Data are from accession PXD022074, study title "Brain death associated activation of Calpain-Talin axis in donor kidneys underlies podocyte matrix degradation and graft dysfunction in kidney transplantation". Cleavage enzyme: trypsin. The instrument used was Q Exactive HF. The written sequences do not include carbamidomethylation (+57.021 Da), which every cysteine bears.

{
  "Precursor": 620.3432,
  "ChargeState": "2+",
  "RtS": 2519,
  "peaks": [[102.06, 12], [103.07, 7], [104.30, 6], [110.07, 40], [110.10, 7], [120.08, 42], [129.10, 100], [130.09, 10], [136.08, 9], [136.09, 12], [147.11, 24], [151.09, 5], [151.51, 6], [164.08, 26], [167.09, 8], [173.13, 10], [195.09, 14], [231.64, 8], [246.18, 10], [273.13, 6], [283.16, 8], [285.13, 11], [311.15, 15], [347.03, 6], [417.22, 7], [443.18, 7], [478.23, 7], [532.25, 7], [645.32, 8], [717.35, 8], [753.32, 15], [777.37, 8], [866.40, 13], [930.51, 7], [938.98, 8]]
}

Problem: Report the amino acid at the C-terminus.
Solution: Lysine (K)

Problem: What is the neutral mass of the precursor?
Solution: 1238.672 Da, obtained as 2 × (m/z − 1.00728).

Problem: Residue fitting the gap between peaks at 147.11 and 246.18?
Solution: The peaks are 99.07 apart, matching valine (V) with residue mass 99.07.

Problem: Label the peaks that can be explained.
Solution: 102.06 -> immonium E, 110.07 -> immonium H, 120.08 -> immonium F, 129.10 -> y(1)-18, 130.09 -> y(1)-17, 136.09 -> a(1), 147.11 -> y(1), 164.08 -> b(1), 246.18 -> y(2), 283.16 -> a(2), 311.15 -> b(2), 443.18 -> internal SPEE, 753.32 -> b(6), 866.40 -> b(7)

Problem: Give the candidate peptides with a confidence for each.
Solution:
1. [+26.0157]-HFSPEELKVK	fairly high, 85%

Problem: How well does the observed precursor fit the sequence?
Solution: The computed m/z is 620.3402; the error is therefore +4.8 ppm.

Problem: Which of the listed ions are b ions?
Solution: b1, b2, b6 and b7.

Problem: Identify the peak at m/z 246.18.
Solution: m/z 246.18 is identified as y(2), representing the last 2 residues (VK), charge 1+.